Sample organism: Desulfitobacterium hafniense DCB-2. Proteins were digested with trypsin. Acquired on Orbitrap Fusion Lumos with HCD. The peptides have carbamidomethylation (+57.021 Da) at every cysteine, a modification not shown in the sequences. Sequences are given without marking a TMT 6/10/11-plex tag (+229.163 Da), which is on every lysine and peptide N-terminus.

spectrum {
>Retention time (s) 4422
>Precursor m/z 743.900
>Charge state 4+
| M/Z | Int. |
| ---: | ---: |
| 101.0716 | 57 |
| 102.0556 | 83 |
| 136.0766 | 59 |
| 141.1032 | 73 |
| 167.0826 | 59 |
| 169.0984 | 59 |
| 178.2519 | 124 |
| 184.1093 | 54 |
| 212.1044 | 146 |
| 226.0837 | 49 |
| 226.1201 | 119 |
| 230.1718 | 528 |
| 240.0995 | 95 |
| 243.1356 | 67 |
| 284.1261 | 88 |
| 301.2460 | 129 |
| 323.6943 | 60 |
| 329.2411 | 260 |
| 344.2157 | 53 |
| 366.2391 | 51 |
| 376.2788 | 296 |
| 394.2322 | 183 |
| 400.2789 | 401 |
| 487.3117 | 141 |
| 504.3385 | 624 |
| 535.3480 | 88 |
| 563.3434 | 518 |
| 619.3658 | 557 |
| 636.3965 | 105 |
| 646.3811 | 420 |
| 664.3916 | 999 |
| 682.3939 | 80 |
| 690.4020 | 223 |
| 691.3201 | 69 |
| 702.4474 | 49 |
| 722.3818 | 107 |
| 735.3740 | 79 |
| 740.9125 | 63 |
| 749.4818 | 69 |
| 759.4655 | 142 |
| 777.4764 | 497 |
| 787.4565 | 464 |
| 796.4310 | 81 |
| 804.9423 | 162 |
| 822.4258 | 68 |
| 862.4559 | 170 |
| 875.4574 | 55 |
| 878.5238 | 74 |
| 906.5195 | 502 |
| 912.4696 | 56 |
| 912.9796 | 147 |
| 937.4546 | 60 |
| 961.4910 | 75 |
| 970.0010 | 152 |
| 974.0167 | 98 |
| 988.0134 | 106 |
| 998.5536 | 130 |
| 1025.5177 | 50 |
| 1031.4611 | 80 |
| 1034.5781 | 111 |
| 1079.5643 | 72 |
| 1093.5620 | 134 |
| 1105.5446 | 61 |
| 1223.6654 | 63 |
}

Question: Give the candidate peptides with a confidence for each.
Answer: VAYTLEQNTDQTRPQPNPADQK
Conf.: firm, 99%

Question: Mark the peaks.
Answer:
* 101.0716 = immonium Q
* 102.0556 = immonium E
* 136.0766 = immonium Y
* 141.1032 = int. PA-CO
* 169.0984 = int. PA
* 184.1093 = int. PN-CO
* 212.1044 = int. PN
* 226.1201 = int. PQ
* 230.1718 = whole tag
* 243.1356 = int. LE
* 284.1261 = int. PAD
* 301.2460 = a1
* 329.2411 = b1
* 376.2788 = y1
* 394.2322 = y5++
* 400.2789 = b2
* 487.3117 = y2-NH3
* 504.3385 = y2
* 535.3480 = a3
* 563.3434 = b3
* 619.3658 = y3
* 636.3965 = a4
* 646.3811 = b4-H2O
* 664.3916 = b4
* 690.4020 = y4
* 740.9125 = y11++
* 749.4818 = a5
* 759.4655 = b5-H2O
* 777.4764 = b5
* 787.4565 = y5
* 796.4310 = y12-NH3++
* 804.9423 = y12++
* 862.4559 = y13++
* 875.4574 = b13++
* 878.5238 = a6
* 906.5195 = b6
* 912.9796 = y14++
* 961.4910 = y15-NH3++
* 970.0010 = y15++
* 988.0134 = b15++
* 998.5536 = y7
* 1025.5177 = y16-NH3++
* 1034.5781 = b7
* 1093.5620 = b17++
* 1223.6654 = y9

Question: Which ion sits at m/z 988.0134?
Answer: m/z 988.0134 is due to b15++, that is, the first 15 residues (VAYTLEQNTDQTRPQ), charge 2+.

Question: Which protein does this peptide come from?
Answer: Glutamyl-tRNA(Gln) amidotransferase subunit A (gatA, B8FXM3), residues 470 to 491.

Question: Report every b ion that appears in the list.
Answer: b1, b2, b3, b4, b5, b6, b7, b13, b15 and b17.

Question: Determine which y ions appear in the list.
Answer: y1, y2, y3, y4, y5, y7, y9, y11, y12, y13, y14 and y15.